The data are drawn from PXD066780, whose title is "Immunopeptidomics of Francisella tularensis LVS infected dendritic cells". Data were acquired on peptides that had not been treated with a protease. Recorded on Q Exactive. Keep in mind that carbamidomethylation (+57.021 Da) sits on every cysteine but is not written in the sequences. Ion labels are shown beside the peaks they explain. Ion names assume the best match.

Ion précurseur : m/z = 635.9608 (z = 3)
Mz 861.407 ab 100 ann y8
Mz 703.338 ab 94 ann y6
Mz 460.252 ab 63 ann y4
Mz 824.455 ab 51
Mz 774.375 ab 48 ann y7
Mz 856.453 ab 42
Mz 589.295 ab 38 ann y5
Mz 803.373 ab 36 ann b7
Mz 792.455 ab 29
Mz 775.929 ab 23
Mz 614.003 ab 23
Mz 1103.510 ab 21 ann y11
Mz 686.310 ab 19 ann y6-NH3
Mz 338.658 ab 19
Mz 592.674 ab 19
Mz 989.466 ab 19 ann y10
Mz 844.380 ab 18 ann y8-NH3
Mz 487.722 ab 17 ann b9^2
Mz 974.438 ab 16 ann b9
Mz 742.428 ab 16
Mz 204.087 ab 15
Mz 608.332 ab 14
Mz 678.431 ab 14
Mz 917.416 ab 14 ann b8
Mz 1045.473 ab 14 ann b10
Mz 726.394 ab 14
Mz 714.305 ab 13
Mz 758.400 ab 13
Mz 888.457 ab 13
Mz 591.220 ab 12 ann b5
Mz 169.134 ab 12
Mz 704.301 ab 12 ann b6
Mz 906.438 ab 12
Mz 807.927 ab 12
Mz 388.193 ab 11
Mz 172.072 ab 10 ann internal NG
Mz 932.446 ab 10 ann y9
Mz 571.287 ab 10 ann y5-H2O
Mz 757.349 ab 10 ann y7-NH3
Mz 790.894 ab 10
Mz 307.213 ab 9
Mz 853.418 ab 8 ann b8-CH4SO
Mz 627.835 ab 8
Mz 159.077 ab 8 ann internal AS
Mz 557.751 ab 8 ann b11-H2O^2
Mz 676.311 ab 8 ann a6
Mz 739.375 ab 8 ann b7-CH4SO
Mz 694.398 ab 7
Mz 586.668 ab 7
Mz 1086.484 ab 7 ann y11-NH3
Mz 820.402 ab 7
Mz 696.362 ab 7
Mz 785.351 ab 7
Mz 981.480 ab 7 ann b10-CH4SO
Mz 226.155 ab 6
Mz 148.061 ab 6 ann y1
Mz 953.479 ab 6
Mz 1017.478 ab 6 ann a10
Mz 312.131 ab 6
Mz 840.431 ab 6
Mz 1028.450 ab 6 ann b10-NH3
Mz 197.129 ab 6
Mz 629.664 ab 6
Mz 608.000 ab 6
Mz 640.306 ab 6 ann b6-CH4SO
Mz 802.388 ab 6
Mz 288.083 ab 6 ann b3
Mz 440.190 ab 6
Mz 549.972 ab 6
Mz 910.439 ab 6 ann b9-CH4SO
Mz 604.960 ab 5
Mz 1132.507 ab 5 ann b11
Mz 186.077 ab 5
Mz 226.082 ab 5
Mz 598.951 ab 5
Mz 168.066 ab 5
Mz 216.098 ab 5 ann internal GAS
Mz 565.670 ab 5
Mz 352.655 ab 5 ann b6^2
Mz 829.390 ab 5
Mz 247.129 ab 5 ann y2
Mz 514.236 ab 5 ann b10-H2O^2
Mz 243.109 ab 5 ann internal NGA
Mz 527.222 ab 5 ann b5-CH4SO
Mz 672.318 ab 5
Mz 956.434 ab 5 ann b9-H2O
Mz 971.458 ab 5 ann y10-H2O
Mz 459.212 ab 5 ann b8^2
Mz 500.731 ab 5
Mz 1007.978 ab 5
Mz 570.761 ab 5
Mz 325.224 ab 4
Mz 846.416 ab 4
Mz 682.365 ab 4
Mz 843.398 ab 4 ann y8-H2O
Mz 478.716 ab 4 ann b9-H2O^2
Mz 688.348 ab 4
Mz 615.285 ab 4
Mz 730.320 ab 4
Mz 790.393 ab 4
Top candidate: DGDM(ox)RLVNGASANEGRVE (0.99)
Mods: oxidation on M4 | Formula: C74H124N26O31S | Theoretical neutral mass: 1904.8647 Da | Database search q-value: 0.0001 | Taxon: Mus musculus | Neutral mass: 1904.861 Da | Order not shown by the fragments: D1-D3, M4-R5, G15-R16